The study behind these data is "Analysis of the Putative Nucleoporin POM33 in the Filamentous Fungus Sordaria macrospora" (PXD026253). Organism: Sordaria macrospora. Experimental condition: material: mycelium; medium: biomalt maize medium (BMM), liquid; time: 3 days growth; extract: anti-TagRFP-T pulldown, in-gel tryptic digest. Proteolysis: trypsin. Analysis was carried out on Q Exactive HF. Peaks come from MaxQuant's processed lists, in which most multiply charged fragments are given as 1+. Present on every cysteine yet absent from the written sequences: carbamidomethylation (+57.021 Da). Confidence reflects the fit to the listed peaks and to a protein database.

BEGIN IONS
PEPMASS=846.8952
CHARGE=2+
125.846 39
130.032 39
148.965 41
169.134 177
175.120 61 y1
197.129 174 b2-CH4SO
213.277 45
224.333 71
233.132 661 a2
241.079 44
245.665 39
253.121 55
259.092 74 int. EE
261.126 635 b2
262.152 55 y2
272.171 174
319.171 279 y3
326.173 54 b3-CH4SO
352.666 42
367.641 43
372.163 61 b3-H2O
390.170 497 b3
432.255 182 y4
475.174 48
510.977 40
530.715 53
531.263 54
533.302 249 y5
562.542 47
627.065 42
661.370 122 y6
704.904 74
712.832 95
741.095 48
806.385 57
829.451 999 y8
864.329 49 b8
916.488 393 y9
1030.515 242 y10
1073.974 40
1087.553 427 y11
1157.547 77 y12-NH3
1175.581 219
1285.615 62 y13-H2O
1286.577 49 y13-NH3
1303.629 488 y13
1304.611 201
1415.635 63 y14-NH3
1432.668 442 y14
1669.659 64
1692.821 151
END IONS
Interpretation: M[+15.9949]LEESGNSPAQTLGSR - 99%
Chemical formula: C67H113N21O28S; Monoisotopic mass: 1691.7785 Da; Error: -1.5 ppm; Matched intensity: 76%; Protein's organism: Sordaria macrospora; Precursor neutral mass: 1691.776 Da; Stretches of unproven order: M1-L2, E4-S5, P9-A10